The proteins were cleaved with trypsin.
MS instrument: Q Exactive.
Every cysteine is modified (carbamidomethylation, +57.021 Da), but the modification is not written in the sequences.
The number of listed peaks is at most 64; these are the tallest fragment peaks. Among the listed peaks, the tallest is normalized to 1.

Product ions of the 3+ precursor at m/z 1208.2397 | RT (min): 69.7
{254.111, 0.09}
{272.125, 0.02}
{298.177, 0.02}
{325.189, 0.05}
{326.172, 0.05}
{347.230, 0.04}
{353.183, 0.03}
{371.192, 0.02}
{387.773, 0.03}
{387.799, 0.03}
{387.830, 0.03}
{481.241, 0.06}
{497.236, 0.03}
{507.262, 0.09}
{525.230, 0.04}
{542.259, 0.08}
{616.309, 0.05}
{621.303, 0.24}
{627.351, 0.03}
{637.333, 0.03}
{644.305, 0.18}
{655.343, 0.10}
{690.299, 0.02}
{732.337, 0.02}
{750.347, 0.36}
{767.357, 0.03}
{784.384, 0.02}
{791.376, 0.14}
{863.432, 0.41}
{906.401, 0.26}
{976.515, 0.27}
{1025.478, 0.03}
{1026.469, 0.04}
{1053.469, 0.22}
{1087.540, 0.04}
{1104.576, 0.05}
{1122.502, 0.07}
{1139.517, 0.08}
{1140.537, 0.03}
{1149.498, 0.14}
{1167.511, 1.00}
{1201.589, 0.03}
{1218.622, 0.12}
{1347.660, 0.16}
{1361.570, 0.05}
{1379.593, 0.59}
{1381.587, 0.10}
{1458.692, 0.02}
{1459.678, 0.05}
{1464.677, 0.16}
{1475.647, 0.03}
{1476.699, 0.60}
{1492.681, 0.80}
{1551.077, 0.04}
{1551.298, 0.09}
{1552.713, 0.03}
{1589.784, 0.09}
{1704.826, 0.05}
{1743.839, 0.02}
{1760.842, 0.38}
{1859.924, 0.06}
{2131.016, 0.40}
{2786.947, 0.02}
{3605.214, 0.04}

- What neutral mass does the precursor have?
  3621.697 Da, i.e. (m/z − 1.00728) × 3.

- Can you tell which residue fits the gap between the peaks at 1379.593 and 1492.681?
  With a residue mass of 113.084, leucine or isoleucine (L/I) matches the gap of 113.088.

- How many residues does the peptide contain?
  The peptide is 31 residues long.

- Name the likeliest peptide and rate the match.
  - LTEHYFDFNPDIPSSVGNIEENQILENCSLK: 0.99

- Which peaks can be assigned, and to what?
  272.125 internal PSS, 298.177 internal IPS, 326.172 b_3-H2O, 347.230 y_3, 371.192 internal PSSV, 481.241 b_4, 507.262 y_4, 542.259 internal PSSVGN, 616.309 a_5, 621.303 y_5, 644.305 b_5, 690.299 b_11++, 732.337 y_6-H2O, 750.347 y_6, 791.376 b_6, 863.432 y_7, 906.401 b_7, 976.515 y_8, 1025.478 a_8, 1053.469 b_8, 1087.540 y_9-NH3, 1104.576 y_9, 1139.517 a_9, 1149.498 b_9-H2O, 1167.511 b_9, 1201.589 y_10-NH3, 1218.622 y_10, 1347.660 y_11, 1361.570 b_11-H2O, 1379.593 b_11, 1458.692 y_12-H2O, 1459.678 y_12-NH3, 1464.677 a_12, 1475.647 b_12-NH3, 1476.699 y_12, 1492.681 b_12, 1589.784 y_13, 1743.839 y_15-NH3, 1760.842 y_15, 1859.924 y_16, 2131.016 y_19

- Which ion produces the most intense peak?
  The peak at m/z 1167.511 is the ion b_9, which here means the first 9 residues (LTEHYFDFN), charge 1+.

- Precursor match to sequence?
  Since the calculated m/z is 1208.2384, the error works out to +1.1 ppm.

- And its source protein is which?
  Uncharacterized protein (FUT82_09000, A0A0B7GVG6, Treponema phagedenis), residues 159 to 189.